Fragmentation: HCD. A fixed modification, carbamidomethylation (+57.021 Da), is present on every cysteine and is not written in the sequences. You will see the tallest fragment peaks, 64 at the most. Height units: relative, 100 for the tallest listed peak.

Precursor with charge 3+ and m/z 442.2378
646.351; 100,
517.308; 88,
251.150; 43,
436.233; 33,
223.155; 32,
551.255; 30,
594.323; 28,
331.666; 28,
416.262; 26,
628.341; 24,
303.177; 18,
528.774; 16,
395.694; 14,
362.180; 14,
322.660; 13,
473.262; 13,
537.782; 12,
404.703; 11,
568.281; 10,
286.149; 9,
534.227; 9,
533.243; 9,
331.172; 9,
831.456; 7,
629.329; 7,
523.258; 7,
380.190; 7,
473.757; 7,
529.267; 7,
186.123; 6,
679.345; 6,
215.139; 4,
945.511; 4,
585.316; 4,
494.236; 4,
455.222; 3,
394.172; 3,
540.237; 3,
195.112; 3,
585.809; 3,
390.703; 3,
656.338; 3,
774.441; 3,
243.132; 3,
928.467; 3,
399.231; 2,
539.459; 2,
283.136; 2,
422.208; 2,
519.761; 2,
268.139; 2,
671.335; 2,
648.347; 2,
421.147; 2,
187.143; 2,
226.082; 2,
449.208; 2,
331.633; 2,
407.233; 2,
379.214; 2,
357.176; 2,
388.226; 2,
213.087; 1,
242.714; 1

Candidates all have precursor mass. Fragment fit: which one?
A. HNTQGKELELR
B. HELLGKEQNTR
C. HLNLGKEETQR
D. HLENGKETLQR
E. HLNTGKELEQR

Option D, HLENGKETLQR. How many b and y ions match? 1 for A, 4 for B, 4 for C, 17 for D and 6 for E.

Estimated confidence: 99%
Peak assignments:
mz,ion
646.351,y5
517.308,y4
251.150,b2
436.233,parent-H2O+++
223.155,a2
551.255,b5
594.323,y10++
331.666,b6-NH3++
416.262,y3
628.341,y5-H2O
303.177,y2
528.774,y9-H2O++
395.694,b7-H2O++
362.180,b3-H2O
473.262,y8++
537.782,y9++
404.703,b7++
286.149,y2-NH3
534.227,b5-NH3
533.243,b5-H2O
331.172,b6-H2O++
831.456,y7
629.329,y5-NH3
523.258,a5
380.190,b3
529.267,y9-NH3++
186.123,int GK
679.345,b6
215.139,int TL
945.511,y8
585.316,y10-H2O++
494.236,b4
455.222,b8++
585.809,y10-NH3++
774.441,y6
243.132,int LE
928.467,y8-NH3
399.231,y3-NH3
187.143,int TL-CO
407.233,y7-H2O++
379.214,y6-NH3++
357.176,int LEN